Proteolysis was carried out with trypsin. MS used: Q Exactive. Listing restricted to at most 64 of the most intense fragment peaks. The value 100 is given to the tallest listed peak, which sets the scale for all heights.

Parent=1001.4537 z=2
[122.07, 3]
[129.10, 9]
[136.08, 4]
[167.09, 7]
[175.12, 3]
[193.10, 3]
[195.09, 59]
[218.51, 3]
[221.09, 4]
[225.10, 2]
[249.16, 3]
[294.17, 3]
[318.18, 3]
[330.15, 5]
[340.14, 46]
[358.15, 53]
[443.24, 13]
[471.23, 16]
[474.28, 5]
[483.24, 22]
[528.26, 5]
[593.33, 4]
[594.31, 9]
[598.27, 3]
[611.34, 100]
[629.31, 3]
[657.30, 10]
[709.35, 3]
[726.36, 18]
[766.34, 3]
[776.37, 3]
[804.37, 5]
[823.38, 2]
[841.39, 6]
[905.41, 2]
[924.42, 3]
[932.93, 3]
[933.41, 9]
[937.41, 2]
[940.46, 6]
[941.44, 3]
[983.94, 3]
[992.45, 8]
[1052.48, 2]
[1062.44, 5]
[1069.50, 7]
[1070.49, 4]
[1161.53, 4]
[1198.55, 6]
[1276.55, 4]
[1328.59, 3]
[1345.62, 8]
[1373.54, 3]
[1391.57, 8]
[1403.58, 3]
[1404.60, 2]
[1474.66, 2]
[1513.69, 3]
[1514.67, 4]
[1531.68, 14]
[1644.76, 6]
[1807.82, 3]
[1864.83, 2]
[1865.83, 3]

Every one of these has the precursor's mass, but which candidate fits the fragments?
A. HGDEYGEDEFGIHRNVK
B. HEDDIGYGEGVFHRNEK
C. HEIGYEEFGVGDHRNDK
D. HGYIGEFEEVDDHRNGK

The answer is D. Matched ions (b and y): 4 for A, 2 for B, 6 for C and 27 for D.

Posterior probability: 0.99
Peak annotations:
m/z 318.18: y3
m/z 474.28: y4
m/z 611.34: y5
m/z 726.36: y6
m/z 841.39: y7
m/z 940.46: y8
m/z 1069.50: y9
m/z 1198.55: y10
m/z 1345.62: y11
m/z 1474.66: y12
m/z 1531.68: y13
m/z 766.34: y13 2+
m/z 1644.76: y14
m/z 1807.82: y15
m/z 1864.83: y16
m/z 932.93: y16 2+
m/z 195.09: b2
m/z 358.15: b3
m/z 471.23: b4
m/z 528.26: b5
m/z 657.30: b6
m/z 804.37: b7
m/z 933.41: b8
m/z 1062.44: b9
m/z 1161.53: b10
m/z 1276.55: b11
m/z 1391.57: b12
m/z 129.10: y1-H2O
m/z 594.31: y5-NH3
m/z 709.35: y6-NH3
m/z 823.38: y7-H2O
m/z 1052.48: y9-NH3
m/z 1328.59: y11-NH3
m/z 1514.67: y13-NH3
m/z 924.42: y16-NH3 2+
m/z 340.14: b3-H2O
m/z 167.09: a2
m/z 330.15: a3
m/z 443.24: a4
m/z 629.31: a6
m/z 776.37: a7
m/z 905.41: a8
m/z 992.45: parent-H2O 2+
m/z 193.10: internal GY-CO
m/z 221.09: internal GY
m/z 294.17: internal HR
m/z 136.08: Imm-Y
m/z 1865.83: y16 isotope